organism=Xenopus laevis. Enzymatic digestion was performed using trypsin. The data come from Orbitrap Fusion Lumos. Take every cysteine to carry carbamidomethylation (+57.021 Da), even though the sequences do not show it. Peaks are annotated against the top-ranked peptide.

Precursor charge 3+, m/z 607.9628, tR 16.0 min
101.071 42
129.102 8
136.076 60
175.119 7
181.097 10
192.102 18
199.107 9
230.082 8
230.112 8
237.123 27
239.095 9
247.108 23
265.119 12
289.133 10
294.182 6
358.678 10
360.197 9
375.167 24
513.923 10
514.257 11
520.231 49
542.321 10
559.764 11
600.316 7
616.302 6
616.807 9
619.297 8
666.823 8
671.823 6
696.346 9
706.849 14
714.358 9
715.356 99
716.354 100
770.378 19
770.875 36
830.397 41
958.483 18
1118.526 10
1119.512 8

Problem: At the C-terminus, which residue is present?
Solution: R, arginine.

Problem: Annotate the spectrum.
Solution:
175.119: y1
360.197: y3
520.231: y4
619.297: y5
716.354: y6
358.678: y6^2
830.397: y7
958.483: y8
1118.526: y9
559.764: y9^2
616.302: y10^2
666.823: y11^2
715.356: y12^2
265.119: b2
706.849: y12-17^2
770.378: y13-18^2
770.875: y13-17^2
247.108: b2-18
375.167: b3-18
237.123: a2
181.097: internal PT-18
199.107: internal PT
230.112: internal TQ
289.133: internal CK
600.316: internal PTICK
714.358: internal PTICKN
101.071: imm Q
136.076: imm Y
616.807: y10^2 isotope

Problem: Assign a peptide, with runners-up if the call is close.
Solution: YTQPTICKNPVCANR, probability 99%